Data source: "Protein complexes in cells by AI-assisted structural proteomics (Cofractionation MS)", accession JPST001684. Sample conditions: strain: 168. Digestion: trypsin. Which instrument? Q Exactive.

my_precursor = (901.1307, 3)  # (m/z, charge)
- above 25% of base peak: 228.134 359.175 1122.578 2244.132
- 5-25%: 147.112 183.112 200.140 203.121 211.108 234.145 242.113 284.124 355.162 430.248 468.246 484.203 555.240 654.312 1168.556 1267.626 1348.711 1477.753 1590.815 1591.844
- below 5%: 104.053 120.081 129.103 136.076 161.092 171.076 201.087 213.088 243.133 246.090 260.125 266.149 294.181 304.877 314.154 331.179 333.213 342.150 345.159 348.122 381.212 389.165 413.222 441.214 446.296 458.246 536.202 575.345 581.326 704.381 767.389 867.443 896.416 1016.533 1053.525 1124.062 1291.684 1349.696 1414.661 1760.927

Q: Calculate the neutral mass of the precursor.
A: 2700.370 Da, obtained as 3 × (m/z − 1.00728).

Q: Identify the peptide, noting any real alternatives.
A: LNMVPDAAEAVIEGPKNEEILSSFK (confidence 99%)

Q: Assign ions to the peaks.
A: y1 (147.11), y2 (294.18), y3 (381.21), y4 (468.25), y5 (581.33), y11 (1291.68), y12 (1348.71), y13 (1477.75), y16 (1760.93), y19^2+ (1016.53), y21 (2244.13), y21^2+ (1122.58), b2 (228.13), b3 (359.18), b4 (458.25), y1-H2O (129.10), b2-NH3 (211.11), b3-NH3 (342.15), b4-NH3 (441.21), a2 (200.14), a3 (331.18), a4 (430.25), AE internal (201.09), PD internal (213.09), IE internal (243.13), NM internal (246.09), PDA internal (284.12), NMV internal (345.16), PDAA internal (355.16), PDAAE internal (484.20), PDAAEA internal (555.24), M immonium (104.05), F immonium (120.08)

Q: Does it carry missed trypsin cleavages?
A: Missed cleavages: 1; C-terminal to K16.

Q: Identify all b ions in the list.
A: b2, b3 and b4.

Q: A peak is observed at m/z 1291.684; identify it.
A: At m/z 1291.684 the ion is y11, which denotes the last 11 residues (PKNEEILSSFK), charge 1+.

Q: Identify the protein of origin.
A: Putative dipeptidase YtjP (ytjP, O34944), residues 215 to 239.